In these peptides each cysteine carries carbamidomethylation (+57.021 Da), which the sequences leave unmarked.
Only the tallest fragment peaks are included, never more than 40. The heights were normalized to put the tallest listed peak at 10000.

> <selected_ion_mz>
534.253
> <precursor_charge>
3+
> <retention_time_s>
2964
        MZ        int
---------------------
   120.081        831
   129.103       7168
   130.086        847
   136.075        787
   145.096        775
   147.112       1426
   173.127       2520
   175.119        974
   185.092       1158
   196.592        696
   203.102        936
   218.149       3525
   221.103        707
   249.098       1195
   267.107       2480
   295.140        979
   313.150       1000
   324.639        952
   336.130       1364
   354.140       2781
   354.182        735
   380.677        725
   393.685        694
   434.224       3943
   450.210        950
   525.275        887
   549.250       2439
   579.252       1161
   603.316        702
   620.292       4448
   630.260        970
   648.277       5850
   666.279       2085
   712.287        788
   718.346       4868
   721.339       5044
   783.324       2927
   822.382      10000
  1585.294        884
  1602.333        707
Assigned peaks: {"y8+": 822.382, "y1-H2O+": 129.103, "b6-H2O+": 648.277, "y7+": 721.339, "y6+": 620.292, "y4+": 434.224, "y2+": 218.149, "b3+": 354.140, "b2+": 267.107, "y5+": 549.250, "b6+": 666.279, "y1+": 147.112, "b3-H2O+": 336.130, "b2-H2O+": 249.098, "b5+": 579.252, "internal SP": 185.092, "internal SPQ": 313.150, "internal SPQ-H2O": 295.140, "b6-H2O++": 324.639, "internal HSPQ": 450.210, "internal TT": 203.102, "y1-NH3+": 130.086}
Ranking:
1. EHSPQSITTADSEAK [99%]
Mods: none
Elemental formula: C65H105N19O28
Monoisotopic mass: 1599.7376 Da
Explained intensity: 74%
Bonds covered: 11 of 14
Observed mass: 1599.737 Da
Order taken from the database: E1-H2, P4-Q5, S12-E13

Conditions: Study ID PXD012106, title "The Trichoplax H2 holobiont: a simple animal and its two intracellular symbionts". Sample origin: Trichoplax sp. H2. The sample: material: whole animals. Proteolysis: trypsin. Note that the data were acquired on Q Exactive with HCD fragmentation.